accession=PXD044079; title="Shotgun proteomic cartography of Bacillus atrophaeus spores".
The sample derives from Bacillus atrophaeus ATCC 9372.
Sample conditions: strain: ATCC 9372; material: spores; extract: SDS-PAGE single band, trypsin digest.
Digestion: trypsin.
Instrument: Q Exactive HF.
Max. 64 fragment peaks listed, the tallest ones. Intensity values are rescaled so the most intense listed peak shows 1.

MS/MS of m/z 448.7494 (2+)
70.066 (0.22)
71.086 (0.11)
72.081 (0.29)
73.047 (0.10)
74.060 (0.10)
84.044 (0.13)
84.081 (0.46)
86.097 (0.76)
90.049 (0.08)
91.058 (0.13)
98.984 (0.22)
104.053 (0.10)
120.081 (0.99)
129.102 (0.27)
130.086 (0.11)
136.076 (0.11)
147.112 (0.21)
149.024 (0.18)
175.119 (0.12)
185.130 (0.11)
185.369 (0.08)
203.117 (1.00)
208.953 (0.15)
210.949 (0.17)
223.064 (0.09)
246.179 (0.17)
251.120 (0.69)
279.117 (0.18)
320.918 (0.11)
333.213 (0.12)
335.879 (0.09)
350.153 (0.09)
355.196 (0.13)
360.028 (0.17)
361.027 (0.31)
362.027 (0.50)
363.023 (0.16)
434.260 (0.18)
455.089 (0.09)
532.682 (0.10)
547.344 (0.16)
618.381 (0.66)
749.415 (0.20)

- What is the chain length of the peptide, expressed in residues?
  A total of 8 residues.

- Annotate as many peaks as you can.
  147.11: y1
246.18: y2
333.21: y3
434.26: y4
547.34: y5
618.38: y6
749.42: y7
279.12: b2
350.15: b3
129.10: y1-H2O
130.09: y1-NH3
251.12: a2
185.13: internal AI
72.08: imm. V
74.06: imm. T
84.08: imm. K-NH3
86.10: imm. L/I
104.05: imm. M
120.08: imm. F

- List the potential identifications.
  FMAITSVK (99%)